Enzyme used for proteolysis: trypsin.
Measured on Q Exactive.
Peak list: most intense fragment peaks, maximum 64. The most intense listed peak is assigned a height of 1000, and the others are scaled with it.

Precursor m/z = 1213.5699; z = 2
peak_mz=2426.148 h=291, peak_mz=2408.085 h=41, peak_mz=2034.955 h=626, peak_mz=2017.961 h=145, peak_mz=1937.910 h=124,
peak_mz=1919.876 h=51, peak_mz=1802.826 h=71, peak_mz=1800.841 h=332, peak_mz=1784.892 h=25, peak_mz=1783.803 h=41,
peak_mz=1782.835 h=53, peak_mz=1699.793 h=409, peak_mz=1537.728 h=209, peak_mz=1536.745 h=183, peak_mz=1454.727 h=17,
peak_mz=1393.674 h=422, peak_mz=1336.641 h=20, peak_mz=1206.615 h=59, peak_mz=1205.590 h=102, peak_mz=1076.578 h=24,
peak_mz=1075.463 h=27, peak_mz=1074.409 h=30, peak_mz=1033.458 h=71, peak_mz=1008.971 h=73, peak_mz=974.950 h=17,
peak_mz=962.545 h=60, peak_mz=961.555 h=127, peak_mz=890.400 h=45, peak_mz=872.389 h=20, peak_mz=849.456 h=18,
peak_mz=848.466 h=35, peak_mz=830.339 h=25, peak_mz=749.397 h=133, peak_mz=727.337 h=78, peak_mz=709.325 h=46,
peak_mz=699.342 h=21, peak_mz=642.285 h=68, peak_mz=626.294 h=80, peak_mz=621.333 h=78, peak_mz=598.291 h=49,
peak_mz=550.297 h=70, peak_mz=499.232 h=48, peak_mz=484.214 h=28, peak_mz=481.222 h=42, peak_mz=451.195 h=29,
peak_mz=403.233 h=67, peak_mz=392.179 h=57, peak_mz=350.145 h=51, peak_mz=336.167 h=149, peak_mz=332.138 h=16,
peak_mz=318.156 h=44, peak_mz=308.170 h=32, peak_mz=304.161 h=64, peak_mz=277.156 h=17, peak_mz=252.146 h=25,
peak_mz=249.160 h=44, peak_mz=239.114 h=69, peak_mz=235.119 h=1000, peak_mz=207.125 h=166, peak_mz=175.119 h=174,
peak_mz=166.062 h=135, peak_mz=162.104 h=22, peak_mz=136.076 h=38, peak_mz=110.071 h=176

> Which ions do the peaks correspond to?
ion	m/z
y1 +R	175.119
y2 +E	304.161
y3 +V	403.233
y4 +F	550.297
y5 +A	621.333
y6 +Q	749.397
y7 +V	848.466
y8 +L	961.555
y9 +D	1076.578
y11 +ME	1336.641
y12 +G	1393.674
y13 +E[Methyl]	1536.745
y14 +Y	1699.793
y15 +T	1800.841
y16 +H	1937.910
y17 +P	2034.955
b2 +IY	277.156
b3 +D	392.179
b5 +PH	626.294
b6 +T	727.337
b7 +Y	890.400
b8 +E[Methyl]	1033.458
y15-H2O	1782.835
y15-NH3	1783.803
y16-H2O	1919.876
y17-NH3	2017.961
y17-H2O(2+)	1008.971
b6-H2O	709.325
b7-H2O	872.389
a2	249.160
a6	699.342
internal-PH-CO	207.125
internal-PH	235.119
internal-HT	239.114
internal-PHT-H2O	318.156
internal-PHT	336.167
internal-DPH	350.145
internal-DPHT	451.195
internal-PHTY	499.232
internal-PHTYE[Methyl]	642.285
immonium H	110.071
immonium Y	136.076

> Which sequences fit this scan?
IYDPHTYE[Methyl]GMEDLVQAFVER
Chance of being right: 90%